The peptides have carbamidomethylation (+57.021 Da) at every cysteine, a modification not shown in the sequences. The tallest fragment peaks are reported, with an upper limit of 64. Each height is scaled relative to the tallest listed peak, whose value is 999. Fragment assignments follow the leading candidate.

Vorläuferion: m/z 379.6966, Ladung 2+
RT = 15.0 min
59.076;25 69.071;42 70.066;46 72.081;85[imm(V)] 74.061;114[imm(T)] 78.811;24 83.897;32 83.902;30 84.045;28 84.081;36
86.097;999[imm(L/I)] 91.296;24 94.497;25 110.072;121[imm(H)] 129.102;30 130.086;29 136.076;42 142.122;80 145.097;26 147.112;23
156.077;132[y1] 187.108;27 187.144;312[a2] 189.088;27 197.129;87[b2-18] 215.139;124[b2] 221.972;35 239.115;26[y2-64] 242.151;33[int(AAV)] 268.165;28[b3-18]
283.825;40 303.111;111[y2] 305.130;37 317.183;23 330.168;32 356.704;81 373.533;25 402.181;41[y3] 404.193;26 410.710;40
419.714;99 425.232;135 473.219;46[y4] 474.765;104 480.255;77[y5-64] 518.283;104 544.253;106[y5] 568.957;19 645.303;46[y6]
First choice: ITAAVM(ox)H
Match probability: 99%
Lower-ranked matches: -
Modified residues: oxidation on M6 | Chemical formula: C32H55N9O10S | Calculated monoisotopic mass: 757.3793 Da | Backbone bonds with an ion: 6 of 6 | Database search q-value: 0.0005 | Source protein: Myosin heavy chain, muscle (PSYICH_LOCUS1747, A0A9P0CBR1) | Residues: 351-357 | Measured neutral mass: 757.379 Da | Peptide ends: one end was not made by the enzyme | Order not shown by the fragments: none

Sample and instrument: Organism: Psylliodes chrysocephalus. Sample conditions: material: whole body, adult females (pool of 4). enzyme=trypsin. Instrument: Q Exactive; fragmentation: HCD.